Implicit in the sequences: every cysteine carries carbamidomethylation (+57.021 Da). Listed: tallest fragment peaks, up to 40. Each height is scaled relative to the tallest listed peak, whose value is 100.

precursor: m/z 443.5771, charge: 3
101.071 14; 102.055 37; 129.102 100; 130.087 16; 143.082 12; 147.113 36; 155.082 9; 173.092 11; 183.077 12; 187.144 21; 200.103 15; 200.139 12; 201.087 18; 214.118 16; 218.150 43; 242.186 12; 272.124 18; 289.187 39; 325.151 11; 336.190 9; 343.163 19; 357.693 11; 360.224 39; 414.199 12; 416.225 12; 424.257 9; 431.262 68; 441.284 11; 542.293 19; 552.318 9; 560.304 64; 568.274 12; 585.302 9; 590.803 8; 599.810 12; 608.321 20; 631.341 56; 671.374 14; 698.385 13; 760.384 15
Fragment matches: {"147.113": "y1", "218.150": "y2", "289.187": "y3", "360.224": "y4", "431.262": "y5", "560.304": "y6", "631.341": "y7", "760.384": "y8", "608.321": "y12 2+", "242.186": "b2", "441.284": "b4", "698.385": "b6", "129.102": "y1-H2O", "130.087": "y1-NH3", "200.139": "y2-H2O", "542.293": "y6-H2O", "599.810": "y12-NH3 2+", "424.257": "b4-NH3", "552.318": "b5-NH3", "143.082": "internal-AA", "173.092": "internal-EA-CO", "183.077": "internal-EA-H2O", "200.103": "internal-AQ", "201.087": "internal-EA", "214.118": "internal-AAA", "272.124": "internal-AEA", "343.163": "internal-AEAA", "101.071": "immonium Q", "102.055": "immonium E"}
First choice: IKAQQEAEAAAAK
Confidence in the match: very strong
Modified residues: none; Error: -0.1 ppm; Bond coverage: 11 of 12; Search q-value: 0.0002; Source protein: Putative alkyl hydroperoxide reductase/ Thiol specific antioxidant/ Mal allergen (PBR_1814, D8DUR3); Species: Segatella baroniae; Residues the ladder does not order: A3-Q4

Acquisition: Species of origin: Segatella baroniae B14. Conditions of this sample: strain: B14; material: cells; medium: M2-B. Digestion enzyme: trypsin. Instrument: Q Exactive HF, HCD.